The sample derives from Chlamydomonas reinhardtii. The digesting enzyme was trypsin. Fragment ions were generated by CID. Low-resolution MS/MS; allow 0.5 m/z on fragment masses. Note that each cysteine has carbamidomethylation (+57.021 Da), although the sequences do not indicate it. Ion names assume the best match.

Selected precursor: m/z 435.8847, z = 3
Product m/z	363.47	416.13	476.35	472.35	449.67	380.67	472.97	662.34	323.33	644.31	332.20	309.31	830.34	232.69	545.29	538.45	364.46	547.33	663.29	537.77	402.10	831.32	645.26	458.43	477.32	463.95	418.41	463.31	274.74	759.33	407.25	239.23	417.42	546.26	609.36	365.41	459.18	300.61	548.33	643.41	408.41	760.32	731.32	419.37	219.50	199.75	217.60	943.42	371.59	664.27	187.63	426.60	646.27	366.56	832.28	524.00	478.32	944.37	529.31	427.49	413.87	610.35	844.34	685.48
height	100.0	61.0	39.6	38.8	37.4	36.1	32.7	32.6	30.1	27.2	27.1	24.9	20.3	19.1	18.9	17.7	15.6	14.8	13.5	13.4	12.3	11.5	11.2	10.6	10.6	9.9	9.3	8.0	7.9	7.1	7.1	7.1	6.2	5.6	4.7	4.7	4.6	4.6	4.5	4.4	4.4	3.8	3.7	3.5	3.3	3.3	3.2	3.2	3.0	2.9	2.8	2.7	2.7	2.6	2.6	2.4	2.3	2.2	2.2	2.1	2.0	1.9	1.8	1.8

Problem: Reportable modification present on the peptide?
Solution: None.

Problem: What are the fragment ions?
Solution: b6²⁺ 380.67, b7²⁺ 416.13, b8-H2O²⁺ 463.31, b8²⁺ 472.35, y4 476.35, y4 isotope 477.32, b9²⁺ 537.77, b4 545.29, b4 isotope 546.26, y5 547.33, y5 isotope 548.33, b5 644.31, b5 isotope 645.26, y6 662.34, y6 isotope 663.29, b6 759.33, b6 isotope 760.32, b7 830.34, b7 isotope 831.32, b8 943.42, b8 isotope 944.37

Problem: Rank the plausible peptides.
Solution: CRDLVDAIMGR
Certainty: 99%
Alternatives: none in contention

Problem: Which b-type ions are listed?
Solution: b4, b5, b6, b7, b8 and b9.